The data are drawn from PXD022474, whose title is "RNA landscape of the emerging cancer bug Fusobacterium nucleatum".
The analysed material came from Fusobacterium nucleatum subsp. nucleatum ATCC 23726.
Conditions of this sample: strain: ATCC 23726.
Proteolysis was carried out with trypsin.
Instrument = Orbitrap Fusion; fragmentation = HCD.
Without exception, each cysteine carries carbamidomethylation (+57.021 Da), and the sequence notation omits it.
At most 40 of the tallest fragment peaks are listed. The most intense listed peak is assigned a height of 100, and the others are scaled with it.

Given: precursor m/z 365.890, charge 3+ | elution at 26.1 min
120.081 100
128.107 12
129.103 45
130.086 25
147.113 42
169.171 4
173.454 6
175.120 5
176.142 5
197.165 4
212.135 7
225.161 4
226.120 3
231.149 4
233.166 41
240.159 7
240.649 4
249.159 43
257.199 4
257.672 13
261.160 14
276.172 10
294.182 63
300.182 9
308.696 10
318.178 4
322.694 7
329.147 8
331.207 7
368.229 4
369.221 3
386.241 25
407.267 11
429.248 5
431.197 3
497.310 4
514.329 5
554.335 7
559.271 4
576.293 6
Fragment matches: 147.113 is y1; 294.182 is y2; 407.267 is y3; 554.335 is y4; 257.199 is b2; 129.103 is b2(2+); 429.248 is b4; 130.086 is y1-17; 276.172 is y2-18; 233.166 is IF-28 internal; 261.160 is IF internal; 120.081 is Imm-F
Suggested sequence: KKDGIFIFK
Probability: 99%
Could also be: none close
PTMs: none | Monoisotopic mass: 1094.6488 Da | Share of listed intensity explained: 63% | Cleavages seen: 6 of 8 | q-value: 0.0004 | From protein: Glucose-1-phosphate adenylyltransferase, GlgD subunit (glgD, D5RDM0) | Protein positions: 81-89 | Taxon: Fusobacterium nucleatum | Residues whose order the peaks leave open: D3-G4